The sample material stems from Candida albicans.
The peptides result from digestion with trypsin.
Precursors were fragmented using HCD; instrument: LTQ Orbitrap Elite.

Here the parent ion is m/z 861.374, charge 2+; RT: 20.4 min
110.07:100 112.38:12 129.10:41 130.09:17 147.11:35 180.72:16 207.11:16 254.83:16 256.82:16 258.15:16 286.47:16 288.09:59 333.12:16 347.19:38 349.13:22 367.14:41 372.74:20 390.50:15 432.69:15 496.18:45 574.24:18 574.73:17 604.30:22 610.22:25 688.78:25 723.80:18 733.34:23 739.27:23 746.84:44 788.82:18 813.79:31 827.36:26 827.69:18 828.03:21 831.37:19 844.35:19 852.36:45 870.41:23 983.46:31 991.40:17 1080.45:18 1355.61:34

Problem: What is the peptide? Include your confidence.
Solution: NDHENEIHEQEAEK (99%)

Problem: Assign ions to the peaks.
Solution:
* 147.11 = y1
* 347.19 = y3
* 604.30 = y5
* 733.34 = y6
* 870.41 = y7
* 1355.61 = y11
* 746.84 = y12(2+)
* 367.14 = b3
* 496.18 = b4
* 610.22 = b5
* 739.27 = b6
* 852.36 = b7
* 723.80 = b12(2+)
* 129.10 = y1-18
* 130.09 = y1-17
* 258.15 = y2-18
* 349.13 = b3-18
* 110.07 = immonium H

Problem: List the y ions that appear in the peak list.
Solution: y1, y3, y5, y6, y7, y11 and y12.